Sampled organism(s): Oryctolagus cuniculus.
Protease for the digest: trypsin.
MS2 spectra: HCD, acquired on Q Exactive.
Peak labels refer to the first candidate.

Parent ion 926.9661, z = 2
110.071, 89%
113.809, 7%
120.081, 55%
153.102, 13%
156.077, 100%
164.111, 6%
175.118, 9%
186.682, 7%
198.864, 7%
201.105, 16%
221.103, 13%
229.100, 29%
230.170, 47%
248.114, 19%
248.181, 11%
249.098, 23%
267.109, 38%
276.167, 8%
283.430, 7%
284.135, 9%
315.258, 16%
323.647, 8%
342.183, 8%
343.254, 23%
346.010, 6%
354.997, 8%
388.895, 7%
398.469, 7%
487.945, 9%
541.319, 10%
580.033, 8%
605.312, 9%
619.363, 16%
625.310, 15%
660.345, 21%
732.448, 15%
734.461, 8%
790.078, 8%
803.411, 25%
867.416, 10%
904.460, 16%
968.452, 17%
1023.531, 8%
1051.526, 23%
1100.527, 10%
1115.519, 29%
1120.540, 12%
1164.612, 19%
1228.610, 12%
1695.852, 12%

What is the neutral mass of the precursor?
(m/z − 1.00728) × 2 = 1851.918 Da.

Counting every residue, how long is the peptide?
13 residues.

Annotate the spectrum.
156.077 = y1; 284.135 = y2; 625.310 = y5; 343.254 = b1; 605.312 = b3; 867.416 = b5; 968.452 = b6; 1115.519 = b7; 1228.610 = b8; 267.109 = y2-NH3; 541.319 = b3-CH4SO; 803.411 = b5-CH4SO; 904.460 = b6-CH4SO; 1051.526 = b7-CH4SO; 1164.612 = b8-CH4SO; 315.258 = a1; 201.105 = internal-PM-CO; 229.100 = internal-PM; 342.183 = internal-LPM; 110.071 = immonium H; 120.081 = immonium F; 230.170 = intact tag

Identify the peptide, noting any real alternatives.
(+229.16)-LM(+15.99)DFDTFLPMLQH (almost certain)

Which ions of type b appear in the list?
b1, b3, b5, b6, b7 and b8.

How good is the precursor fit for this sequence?
Calculated m/z: 926.9624; error: +4.0 ppm.

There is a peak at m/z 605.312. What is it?
The peak at m/z 605.312 is assigned to b3, which represents the first 3 residues (LMD), charge 1+.